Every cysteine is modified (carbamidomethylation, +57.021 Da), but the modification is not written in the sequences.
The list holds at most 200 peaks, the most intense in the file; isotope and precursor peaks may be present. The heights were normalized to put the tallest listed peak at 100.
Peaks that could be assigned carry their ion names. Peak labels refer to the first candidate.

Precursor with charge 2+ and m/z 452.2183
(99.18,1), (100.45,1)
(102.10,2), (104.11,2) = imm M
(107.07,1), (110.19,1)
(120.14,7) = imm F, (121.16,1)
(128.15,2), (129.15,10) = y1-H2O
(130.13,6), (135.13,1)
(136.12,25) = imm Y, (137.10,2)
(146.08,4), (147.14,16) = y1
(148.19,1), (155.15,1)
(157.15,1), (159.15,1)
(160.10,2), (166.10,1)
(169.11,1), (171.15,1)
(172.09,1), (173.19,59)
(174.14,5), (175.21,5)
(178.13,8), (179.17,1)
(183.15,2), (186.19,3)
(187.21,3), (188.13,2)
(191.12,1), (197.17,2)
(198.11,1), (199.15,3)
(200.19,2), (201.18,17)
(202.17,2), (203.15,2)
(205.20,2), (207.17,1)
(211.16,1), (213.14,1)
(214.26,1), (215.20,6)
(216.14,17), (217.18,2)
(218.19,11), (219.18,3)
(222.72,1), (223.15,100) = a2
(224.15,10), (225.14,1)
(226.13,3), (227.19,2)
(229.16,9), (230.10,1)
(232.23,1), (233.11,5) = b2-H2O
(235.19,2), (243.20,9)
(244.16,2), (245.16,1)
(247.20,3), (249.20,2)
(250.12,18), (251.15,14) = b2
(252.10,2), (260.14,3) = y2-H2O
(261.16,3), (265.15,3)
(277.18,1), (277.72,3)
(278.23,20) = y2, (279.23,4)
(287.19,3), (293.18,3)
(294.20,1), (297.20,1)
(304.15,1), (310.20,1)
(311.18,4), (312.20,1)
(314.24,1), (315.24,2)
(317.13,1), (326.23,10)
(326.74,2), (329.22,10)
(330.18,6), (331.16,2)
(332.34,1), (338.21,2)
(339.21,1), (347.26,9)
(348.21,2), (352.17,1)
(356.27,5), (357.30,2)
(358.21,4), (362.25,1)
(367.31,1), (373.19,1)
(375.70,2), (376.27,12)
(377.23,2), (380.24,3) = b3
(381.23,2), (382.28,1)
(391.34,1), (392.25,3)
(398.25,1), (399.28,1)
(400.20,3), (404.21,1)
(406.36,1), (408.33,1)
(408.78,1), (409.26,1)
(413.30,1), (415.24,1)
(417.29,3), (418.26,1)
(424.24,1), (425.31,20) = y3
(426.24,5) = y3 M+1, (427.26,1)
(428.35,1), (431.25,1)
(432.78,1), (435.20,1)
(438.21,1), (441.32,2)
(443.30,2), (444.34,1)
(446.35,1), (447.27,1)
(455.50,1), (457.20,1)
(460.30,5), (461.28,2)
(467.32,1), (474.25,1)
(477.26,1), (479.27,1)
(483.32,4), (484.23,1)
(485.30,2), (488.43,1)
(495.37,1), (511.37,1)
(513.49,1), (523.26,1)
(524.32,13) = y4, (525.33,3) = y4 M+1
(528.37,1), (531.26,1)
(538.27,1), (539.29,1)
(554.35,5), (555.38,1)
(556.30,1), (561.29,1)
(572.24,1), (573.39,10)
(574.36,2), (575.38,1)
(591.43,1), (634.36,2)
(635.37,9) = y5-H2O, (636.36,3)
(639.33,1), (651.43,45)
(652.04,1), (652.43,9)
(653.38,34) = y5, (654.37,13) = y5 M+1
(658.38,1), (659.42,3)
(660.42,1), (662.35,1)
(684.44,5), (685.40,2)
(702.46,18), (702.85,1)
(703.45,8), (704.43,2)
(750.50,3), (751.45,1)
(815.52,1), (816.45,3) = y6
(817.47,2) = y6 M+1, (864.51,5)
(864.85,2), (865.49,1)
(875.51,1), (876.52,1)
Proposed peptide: SYEVFMK - secure
Formula: C42H62N8O12S; Calculated mass: 902.4208 Da; Share of listed intensity explained: 35%; Cleavages seen: 6 of 6; Protein: FeS assembly protein SufB (Nmar_0495, A9A1A5); Taxon: Nitrosopumilus maritimus; Order taken from the database: none

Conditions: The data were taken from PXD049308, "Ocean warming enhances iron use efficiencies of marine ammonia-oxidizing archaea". The sample under study is from Nitrosopumilus maritimus SCM1. Conditions of this sample: strain: SCM1; material: whole cells; medium: trace metal clean medium with 1 mM ammonia. The peptides result from digestion with trypsin. Mass spectrometer: Orbitrap Fusion. Fragment masses are of low resolution, good to about 0.5 m/z.